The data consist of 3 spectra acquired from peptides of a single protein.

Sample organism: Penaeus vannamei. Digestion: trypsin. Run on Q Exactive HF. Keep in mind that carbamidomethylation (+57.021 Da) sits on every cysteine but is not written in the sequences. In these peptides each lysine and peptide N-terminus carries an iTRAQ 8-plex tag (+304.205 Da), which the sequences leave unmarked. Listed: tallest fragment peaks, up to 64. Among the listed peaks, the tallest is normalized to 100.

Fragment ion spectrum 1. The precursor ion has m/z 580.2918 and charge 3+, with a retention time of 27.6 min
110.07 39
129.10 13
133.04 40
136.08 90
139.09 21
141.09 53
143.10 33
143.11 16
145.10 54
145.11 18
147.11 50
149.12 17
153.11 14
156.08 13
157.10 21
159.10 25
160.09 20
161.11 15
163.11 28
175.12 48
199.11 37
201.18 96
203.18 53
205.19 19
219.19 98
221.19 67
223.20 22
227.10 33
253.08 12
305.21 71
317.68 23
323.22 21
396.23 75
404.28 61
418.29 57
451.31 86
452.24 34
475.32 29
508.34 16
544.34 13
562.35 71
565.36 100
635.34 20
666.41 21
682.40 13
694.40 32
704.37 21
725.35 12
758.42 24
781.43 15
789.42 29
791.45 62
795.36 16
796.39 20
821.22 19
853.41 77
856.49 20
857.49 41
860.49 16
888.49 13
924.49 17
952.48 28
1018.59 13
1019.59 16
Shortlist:
  LGCCYDTNK 99%
Ion assignments: y2 (565.36), imm. Y (136.08), y1 (451.31), cleaved tag (305.21), b1 (418.29), imm. C(cam) (133.04), b2 (475.32), y3 (666.41), b3 (635.34), b4 (795.36), y4 (781.43)

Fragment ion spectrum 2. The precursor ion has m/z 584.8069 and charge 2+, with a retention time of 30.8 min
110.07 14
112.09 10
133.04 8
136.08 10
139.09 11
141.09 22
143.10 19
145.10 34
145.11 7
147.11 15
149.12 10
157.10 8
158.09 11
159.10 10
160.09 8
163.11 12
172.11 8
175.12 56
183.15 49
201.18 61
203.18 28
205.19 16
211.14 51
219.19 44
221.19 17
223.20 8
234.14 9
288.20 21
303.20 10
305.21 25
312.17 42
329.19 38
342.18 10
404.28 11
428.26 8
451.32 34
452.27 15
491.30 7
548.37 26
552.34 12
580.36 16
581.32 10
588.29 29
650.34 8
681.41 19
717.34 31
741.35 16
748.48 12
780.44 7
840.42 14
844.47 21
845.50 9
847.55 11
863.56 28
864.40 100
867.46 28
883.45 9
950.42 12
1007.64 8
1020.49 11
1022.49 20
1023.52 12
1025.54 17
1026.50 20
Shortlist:
  FECVPGR 98%
Ion assignments: y1 (175.12), y3-17 (312.17), y3 (329.19), y6 (717.34), y5 (588.29), b3 (741.35), b4 (840.42), y1-17 (158.09), b2 (581.32), imm. R-17 (112.09), y4 (428.26), imm. C(cam) (133.04)

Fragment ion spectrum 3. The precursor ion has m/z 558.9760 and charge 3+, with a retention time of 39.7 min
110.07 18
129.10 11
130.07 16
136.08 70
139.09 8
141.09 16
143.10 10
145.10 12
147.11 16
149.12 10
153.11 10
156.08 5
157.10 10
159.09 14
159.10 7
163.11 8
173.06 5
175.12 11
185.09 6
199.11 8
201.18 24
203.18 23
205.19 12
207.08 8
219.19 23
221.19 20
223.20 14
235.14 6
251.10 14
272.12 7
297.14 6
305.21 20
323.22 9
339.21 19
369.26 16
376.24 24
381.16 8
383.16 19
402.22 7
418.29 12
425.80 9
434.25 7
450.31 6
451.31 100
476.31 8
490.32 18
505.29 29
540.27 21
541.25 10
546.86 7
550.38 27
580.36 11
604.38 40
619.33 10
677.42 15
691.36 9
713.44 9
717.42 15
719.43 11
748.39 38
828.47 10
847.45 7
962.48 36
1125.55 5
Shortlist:
  LWNEDYVK 90%
Ion assignments: y1 (451.31), imm. Y (136.08), b2 (604.38), b5 (962.48), y2 (550.38), cleaved tag (305.21), imm. W (159.09), b1 (418.29), y4 (828.47), y3 (713.44), b4 (847.45), b6 (1125.55)

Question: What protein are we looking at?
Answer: Putative maltase-glucoamylase, intestinal-like (C7M84_024566, A0A423U0P7).

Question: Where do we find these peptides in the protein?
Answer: FECVPGR (54-60), LGCCYDTNK (71-79), LWNEDYVK (155-162).

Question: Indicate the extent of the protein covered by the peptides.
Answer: Covered: 24 of 568 residues = 4%.